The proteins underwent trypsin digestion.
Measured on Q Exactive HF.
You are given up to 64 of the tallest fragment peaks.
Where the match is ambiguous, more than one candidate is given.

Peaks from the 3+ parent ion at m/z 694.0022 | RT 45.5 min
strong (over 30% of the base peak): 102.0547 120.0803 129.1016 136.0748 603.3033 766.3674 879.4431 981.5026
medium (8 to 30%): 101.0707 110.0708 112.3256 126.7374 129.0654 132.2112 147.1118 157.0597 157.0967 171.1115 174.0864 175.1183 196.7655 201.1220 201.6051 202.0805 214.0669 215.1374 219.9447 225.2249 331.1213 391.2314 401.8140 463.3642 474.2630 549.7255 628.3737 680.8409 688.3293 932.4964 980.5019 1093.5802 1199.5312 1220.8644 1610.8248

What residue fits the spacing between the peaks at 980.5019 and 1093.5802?
The gap equals 113.0783 and corresponds to leucine or isoleucine (L/I), which has a residue mass of 113.0841.

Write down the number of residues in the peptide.
Length: 17 residues.

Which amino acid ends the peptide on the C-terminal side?
It is arginine (R).

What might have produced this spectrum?
  NSEFDKHELTLYEEVAR (almost certain)

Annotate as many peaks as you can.
m/z 102.0547: immonium E
m/z 110.0708: immonium H
m/z 120.0803: immonium F
m/z 136.0748: immonium Y
m/z 171.1115: int(VA)
m/z 174.0864: a2
m/z 175.1183: y1
m/z 202.0805: b2
m/z 215.1374: int(LT)
m/z 331.1213: b3
m/z 474.2630: y4
m/z 603.3033: y5
m/z 688.3293: precursor-NH3+++
m/z 766.3674: y6
m/z 879.4431: y7
m/z 980.5019: y8
m/z 1093.5802: y9

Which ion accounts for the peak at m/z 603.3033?
The peak at m/z 603.3033 belongs to y5, i.e. the last 5 residues (EEVAR), charge 1+.

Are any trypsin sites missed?
Missed after K6; count 1.

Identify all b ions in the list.
b2 and b3.